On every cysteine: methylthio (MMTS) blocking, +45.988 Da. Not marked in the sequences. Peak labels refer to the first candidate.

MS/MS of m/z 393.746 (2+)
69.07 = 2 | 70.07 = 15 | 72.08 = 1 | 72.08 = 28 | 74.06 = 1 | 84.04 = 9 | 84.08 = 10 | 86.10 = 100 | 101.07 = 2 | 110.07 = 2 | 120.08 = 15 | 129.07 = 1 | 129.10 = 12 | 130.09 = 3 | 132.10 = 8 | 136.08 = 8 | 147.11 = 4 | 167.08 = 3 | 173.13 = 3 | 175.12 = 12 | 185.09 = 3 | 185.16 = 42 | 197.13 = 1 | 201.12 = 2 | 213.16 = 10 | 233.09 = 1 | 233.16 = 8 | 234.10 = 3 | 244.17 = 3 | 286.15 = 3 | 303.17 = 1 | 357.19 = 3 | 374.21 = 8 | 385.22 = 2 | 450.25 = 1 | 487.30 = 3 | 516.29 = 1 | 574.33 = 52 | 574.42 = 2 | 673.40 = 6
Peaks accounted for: immonium V at 72.08, immonium Q-NH3 at 84.04, immonium L/I at 86.10, immonium Q at 101.07, int. SI-CO at 173.13, y1+ at 175.12, a2+ at 185.16, int. SI at 201.12, b2+ at 213.16, y2-NH3+ at 286.15, y2+ at 303.17, y3-NH3+ at 357.19, y3+ at 374.21, y4+ at 487.30, y5+ at 574.33, y6+ at 673.40
Top hit: LVSIAQR (prob. 0.99)
Elemental formula: C34H63N11O10; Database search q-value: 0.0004; From protein: DNA repair protein RAD51 (RAD51, P25454); Protein's organism: Saccharomyces cerevisiae; Precursor neutral mass: 785.477 Da; Order not fixed by the main ion series: none

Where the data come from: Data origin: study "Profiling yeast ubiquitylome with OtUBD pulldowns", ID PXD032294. The specimen is from Saccharomyces cerevisiae. Conditions of this sample: material: whole cell lysate, affinity pulldown eluate; medium: YPD; time: mid-exponential phase. Enzyme: trypsin. Mass spectrometer used: Q Exactive.